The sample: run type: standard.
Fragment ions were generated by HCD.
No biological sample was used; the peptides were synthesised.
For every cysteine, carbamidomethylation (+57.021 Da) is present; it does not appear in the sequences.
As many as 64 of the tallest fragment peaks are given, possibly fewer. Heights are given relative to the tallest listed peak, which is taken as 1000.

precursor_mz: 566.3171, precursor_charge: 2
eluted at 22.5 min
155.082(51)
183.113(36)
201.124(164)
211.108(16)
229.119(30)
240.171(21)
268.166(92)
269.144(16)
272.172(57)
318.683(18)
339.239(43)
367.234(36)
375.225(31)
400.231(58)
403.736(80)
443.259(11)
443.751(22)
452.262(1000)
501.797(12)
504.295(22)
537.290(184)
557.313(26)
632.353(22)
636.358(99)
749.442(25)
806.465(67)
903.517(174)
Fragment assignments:
m/z 155.082: int. PG
m/z 201.124: a2
m/z 211.108: b2-H2O
m/z 229.119: b2
m/z 268.166: int. PGL
m/z 272.172: y2
m/z 318.683: y5++
m/z 367.234: int. VPGL
m/z 375.225: y6++
m/z 400.231: y3
m/z 403.736: y7++
m/z 443.751: y8-NH3++
m/z 452.262: y8++
m/z 501.797: y9++
m/z 504.295: int. PGLVH
m/z 537.290: y4
m/z 557.313: p-H2O++
m/z 632.353: int. PGLVHQ
m/z 636.358: y5
m/z 749.442: y6
m/z 806.465: y7
m/z 903.517: y8
Best hit: EVPGLVHQPR
How sure: confident
Other candidates: none
PTMs: none
Formula: C50H82N16O14
Calculated mass: 1130.6196 Da
Mass error: +0.0 ppm
Bonds covered: 8 of 9
Observed mass: 1130.620 Da
Residues the ladder does not order: P9-R10